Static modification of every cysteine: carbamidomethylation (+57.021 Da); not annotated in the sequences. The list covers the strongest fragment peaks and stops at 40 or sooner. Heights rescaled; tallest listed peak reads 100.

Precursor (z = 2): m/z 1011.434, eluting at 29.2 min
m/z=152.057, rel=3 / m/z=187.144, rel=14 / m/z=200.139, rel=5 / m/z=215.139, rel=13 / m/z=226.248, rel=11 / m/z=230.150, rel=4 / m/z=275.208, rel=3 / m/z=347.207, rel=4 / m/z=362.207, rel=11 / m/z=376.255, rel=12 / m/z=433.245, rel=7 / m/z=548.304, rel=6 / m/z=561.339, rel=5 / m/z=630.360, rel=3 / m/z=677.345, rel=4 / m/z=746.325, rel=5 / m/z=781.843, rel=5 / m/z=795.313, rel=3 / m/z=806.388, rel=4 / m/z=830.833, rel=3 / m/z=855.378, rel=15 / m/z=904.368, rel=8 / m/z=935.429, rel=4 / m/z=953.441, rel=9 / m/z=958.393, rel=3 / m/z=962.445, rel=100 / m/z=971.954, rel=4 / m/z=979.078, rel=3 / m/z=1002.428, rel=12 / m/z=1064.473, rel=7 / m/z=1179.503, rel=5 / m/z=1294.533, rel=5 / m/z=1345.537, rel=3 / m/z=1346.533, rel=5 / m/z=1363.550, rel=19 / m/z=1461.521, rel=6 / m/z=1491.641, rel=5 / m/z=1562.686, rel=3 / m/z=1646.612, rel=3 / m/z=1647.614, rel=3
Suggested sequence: TIFAKS[Phospho]DDEEEEGDTKK
Match probability: 99%
Chemical formula: C81H129N20O38P
Matched intensity: 89%
Backbone bonds with an ion: 13 of 16
Order not shown by the fragments: T1-I2, G13-D14
Fragment assignments: 187.144 = a2; 200.139 = int(AK); 215.139 = b2; 230.150 = int(TK); 275.208 = y2; 347.207 = int(FAK); 362.207 = b3; 376.255 = y3; 433.245 = b4; 548.304 = y5; 561.339 = b5; 630.360 = b6-98; 677.345 = y6; 746.325 = y13-98^2+; 781.843 = y14-98^2+; 795.313 = y13^2+; 806.388 = y7; 830.833 = y14^2+; 855.378 = y15-98^2+; 904.368 = y15^2+; 935.429 = y8; 958.393 = b8; 962.445 = precursor-98^2+; 1002.428 = precursor-18^2+; 1064.473 = y9; 1179.503 = y10; 1294.533 = y11; 1363.550 = y12-98; 1461.521 = y12; 1491.641 = y13-98; 1562.686 = y14-98; 1646.612 = b14; 1647.614 = b14 iso1

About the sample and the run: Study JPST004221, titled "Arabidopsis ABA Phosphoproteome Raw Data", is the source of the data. Sample origin: Arabidopsis thaliana. Protease for the digest: trypsin. Acquisition: HCD on Q Exactive.